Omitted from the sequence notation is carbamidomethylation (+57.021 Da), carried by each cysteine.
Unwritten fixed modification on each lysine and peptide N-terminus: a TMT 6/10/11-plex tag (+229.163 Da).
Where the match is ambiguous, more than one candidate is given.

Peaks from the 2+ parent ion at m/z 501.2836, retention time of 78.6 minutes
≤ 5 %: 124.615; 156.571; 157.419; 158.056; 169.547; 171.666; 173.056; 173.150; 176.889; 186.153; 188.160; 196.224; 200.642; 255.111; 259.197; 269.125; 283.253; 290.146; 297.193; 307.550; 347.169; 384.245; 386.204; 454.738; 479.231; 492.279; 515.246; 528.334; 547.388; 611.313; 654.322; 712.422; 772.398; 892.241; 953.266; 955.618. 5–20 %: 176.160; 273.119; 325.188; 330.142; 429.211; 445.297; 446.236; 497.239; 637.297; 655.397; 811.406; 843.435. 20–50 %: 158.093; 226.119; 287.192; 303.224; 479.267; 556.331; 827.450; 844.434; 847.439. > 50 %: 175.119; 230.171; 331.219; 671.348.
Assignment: TPQVGDR
Confidence in the match: 98%
Chemical formula: C39[13C]4H73N12[15N]O14 | Explained intensity: 68% | Cleavages seen: 5 of 6 | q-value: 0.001 | Protein match: Cell division cycle and apoptosis regulator protein 1 (CCAR1, Q8IX12) | Residues: 179-185 | Organism: Homo sapiens | Stretches of unproven order: P2-Q3
Fragment annotation: 175.119 y1; 230.171 tag ion; 671.348 y6; 331.219 b1; 556.331 b3; 226.119 internal PQ; 303.224 a1; 158.093 y1-17; 827.450 b6; 330.142 y3-17; 325.188 internal PQV; 273.119 y2-17; 655.397 b4; 429.211 y4-17; 446.236 y4; 497.239 internal PQVGD; 712.422 b5; 654.322 y6-17; 528.334 a3; 492.279 parent-18^2+; 347.169 y3; 290.146 y2; 173.056 internal GD

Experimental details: The specimen is from Homo sapiens. Sample conditions: material: lung tissue; clinical group: never-smoker lung adenocarcinoma without EGFR or ALK alteration; extract: tryptic peptides, high-pH reversed-phase fraction, global proteome; fraction: 1. The proteins underwent trypsin digestion. The peptide ions were fragmented by HCD; the mass spectrometer was Q Exactive.